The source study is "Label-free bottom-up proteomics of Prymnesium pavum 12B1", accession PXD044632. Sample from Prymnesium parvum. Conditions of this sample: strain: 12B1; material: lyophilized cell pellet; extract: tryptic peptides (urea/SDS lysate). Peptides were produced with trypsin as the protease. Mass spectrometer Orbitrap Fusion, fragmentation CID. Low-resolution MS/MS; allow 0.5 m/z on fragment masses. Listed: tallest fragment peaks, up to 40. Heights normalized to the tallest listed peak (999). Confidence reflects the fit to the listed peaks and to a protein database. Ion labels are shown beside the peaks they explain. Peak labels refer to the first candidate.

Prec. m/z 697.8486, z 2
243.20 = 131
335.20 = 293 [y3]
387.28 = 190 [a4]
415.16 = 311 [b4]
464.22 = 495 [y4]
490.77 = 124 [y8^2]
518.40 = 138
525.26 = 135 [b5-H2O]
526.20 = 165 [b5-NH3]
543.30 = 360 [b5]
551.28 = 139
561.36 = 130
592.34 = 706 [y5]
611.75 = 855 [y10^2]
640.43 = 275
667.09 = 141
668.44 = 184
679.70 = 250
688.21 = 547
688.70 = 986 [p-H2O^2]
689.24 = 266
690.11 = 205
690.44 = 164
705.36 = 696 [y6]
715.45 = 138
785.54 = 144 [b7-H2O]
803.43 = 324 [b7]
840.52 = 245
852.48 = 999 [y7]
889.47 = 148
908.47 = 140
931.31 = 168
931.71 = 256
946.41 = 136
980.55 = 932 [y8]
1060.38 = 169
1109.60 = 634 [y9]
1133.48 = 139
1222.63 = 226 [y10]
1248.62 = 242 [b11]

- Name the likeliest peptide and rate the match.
  TALEQFLQEGMK
Confidence: 99%

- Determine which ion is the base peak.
  m/z 852.48 is y7: the last 7 residues (FLQEGMK), charge 1+.

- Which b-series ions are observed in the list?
  b4, b5, b7 and b11.